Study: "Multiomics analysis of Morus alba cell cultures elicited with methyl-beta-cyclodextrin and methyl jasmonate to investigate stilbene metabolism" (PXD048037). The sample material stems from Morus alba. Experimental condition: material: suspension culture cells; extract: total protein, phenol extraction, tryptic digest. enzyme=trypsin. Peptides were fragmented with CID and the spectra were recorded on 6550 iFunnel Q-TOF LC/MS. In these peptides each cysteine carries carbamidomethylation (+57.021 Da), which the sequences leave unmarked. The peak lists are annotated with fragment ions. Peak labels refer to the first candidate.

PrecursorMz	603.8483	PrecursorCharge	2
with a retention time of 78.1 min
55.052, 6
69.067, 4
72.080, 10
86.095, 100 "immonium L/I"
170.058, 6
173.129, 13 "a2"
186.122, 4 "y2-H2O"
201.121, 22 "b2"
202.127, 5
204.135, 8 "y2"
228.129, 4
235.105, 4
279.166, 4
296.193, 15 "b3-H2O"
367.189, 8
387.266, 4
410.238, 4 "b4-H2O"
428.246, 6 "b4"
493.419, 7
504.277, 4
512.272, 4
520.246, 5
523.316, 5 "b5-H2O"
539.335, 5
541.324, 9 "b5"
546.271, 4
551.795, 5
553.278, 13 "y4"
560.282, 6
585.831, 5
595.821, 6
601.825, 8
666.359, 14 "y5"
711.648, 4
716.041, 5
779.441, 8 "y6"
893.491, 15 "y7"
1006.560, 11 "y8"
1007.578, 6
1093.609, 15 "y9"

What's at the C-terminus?
The residue is lysine (K).

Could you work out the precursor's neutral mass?
1205.682 Da, which is the difference m/z − 1.00728 multiplied by 2.

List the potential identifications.
1. ISINLIWYGK, probability 99%

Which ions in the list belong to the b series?
b2, b4 and b5.

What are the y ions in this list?
y2, y4, y5, y6, y7, y8 and y9.